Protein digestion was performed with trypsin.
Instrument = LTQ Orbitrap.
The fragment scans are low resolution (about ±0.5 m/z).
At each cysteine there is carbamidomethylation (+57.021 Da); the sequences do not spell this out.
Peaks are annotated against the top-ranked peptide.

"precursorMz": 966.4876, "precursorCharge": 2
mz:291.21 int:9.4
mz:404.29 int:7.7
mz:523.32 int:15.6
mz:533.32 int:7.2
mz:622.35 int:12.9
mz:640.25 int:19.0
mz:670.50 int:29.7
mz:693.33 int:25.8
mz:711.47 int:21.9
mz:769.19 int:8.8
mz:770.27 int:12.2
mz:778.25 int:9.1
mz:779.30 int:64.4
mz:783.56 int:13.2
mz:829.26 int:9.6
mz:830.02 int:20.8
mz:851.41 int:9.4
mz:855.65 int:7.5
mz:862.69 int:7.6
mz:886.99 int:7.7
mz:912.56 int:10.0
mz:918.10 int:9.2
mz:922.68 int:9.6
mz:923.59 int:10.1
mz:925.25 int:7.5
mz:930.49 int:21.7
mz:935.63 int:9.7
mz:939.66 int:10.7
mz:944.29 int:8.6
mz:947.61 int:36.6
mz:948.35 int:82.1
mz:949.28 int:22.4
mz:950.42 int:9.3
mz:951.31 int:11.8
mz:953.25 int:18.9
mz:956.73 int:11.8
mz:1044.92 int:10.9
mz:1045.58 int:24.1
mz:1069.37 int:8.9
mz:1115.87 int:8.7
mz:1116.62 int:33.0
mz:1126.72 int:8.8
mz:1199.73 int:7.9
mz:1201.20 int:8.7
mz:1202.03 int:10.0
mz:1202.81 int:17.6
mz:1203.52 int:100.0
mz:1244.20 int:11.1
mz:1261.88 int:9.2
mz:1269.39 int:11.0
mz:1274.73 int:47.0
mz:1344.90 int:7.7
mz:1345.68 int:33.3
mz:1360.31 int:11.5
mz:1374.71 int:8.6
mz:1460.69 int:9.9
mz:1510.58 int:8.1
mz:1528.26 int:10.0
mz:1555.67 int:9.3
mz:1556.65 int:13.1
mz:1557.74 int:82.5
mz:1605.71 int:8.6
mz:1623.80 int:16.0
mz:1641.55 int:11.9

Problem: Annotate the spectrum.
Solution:
ion	m/z
y5	523.32
y6 +F	670.50
y7 +I	783.56
y8 +F	930.49
y9 +D	1045.58
y10 +A	1116.62
y11 +S	1203.52
y12 +A	1274.73
y13 +A	1345.68
y14 +D	1460.69
y15 +P	1557.74
y15++	779.30
y16++ +T	830.02
y8-H2O	912.56
b7-H2O	640.25

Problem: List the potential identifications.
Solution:
1) EGSTPDAASADFIFLIGSK[Label:13C(6)]	very strong, 99%

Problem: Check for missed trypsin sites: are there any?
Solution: Zero missed sites.